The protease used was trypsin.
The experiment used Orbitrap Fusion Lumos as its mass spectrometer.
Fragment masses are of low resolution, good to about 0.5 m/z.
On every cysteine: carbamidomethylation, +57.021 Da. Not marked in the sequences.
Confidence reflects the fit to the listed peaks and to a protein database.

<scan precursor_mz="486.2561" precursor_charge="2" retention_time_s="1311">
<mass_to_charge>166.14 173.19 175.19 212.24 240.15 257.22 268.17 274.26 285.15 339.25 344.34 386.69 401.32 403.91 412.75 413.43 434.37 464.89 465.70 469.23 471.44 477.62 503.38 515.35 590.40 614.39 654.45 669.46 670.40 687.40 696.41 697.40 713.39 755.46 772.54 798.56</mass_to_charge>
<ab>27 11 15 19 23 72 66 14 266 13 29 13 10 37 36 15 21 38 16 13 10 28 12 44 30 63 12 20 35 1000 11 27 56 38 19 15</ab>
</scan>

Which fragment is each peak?
590.40	y5
687.40	y6 +P
344.34	y6++
412.75	y7++ +H
285.15	b2 +FH
670.40	y6-NH3
268.17	b2-NH3
257.22	a2

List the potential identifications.
FHPSVTQR, 99%

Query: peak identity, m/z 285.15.
The ion b2 gives the peak at m/z 285.15; it corresponds to the first 2 residues (FH), charge 1+.

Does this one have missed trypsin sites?
No missed sites.

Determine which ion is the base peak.
The peak at m/z 687.40 comes from y6, that is, the last 6 residues (PSVTQR), charge 1+.

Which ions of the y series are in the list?
y5, y6 and y7.